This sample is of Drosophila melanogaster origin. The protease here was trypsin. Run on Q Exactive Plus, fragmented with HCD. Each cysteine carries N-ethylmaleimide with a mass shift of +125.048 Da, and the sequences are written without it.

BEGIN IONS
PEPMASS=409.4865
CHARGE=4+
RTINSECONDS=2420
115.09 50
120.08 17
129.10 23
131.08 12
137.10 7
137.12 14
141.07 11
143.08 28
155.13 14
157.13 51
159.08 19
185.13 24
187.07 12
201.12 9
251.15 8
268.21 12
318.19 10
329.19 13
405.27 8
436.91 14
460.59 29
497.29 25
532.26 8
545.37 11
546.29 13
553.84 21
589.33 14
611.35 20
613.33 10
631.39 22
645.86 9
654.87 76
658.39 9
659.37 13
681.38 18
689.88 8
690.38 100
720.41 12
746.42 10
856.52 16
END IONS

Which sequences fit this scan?
AAIASDIHK(+8.01)ESVHLK(+8.01)
Estimated confidence: very high
Next best: none close

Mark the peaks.
115.09 = a2, 131.08 = internal AS-CO, 137.12 = y1-H2O, 141.07 = internal AS-H2O, 143.08 = b2, 155.13 = y1, 157.13 = internal AI-CO, 159.08 = internal AS, 185.13 = internal AI, 251.15 = internal IH, 268.21 = y2, 405.27 = y3, 436.91 = y11+++, 460.59 = y12+++, 497.29 = y8++, 553.84 = y9++, 611.35 = y10++, 645.86 = y11-H2O++, 654.87 = y11++, 681.38 = y12-H2O++, 690.38 = y12++, 720.41 = y6, 856.52 = y7

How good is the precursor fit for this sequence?
Theory gives m/z 409.4853; the error is then +2.8 ppm.

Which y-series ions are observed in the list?
y1, y2, y3, y6, y7, y8, y9, y10, y11 and y12.

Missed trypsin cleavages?
None were missed.